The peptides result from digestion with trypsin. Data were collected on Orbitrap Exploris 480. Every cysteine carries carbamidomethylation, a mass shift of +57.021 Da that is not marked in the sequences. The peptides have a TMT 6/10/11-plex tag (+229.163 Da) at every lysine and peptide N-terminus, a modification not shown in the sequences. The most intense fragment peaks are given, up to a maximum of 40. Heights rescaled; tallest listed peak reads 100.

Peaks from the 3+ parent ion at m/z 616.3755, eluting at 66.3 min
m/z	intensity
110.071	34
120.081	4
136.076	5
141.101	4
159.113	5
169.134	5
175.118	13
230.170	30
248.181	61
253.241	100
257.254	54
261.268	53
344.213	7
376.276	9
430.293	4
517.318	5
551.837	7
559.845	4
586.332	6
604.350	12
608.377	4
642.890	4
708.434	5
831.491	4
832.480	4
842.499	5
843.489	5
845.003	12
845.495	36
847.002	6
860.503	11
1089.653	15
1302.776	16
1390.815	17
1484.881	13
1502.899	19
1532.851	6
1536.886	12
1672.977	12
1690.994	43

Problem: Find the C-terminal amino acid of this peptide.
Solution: Arginine [R].

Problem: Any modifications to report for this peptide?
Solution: Negative.

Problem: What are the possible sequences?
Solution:
1. NLGGSKSISISVAR | very high

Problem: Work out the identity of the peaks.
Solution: [(175.12, "y1"), (832.48, "y8"), (1390.82, "y12"), (344.21, "b1"), (551.84, "b7++"), (608.38, "b8++"), (1302.78, "b9"), (708.43, "b10++"), (1502.90, "b11"), (1672.98, "b13"), (642.89, "b9-H2O++"), (1484.88, "b11-H2O"), (230.17, "intact tag")]

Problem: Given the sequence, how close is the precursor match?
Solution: Calc. m/z 616.3753, error +0.3 ppm.

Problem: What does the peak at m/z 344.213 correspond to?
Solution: At m/z 344.213 the ion is b1, which denotes the first residue (N), charge 1+.

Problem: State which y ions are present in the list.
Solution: y1, y8 and y12.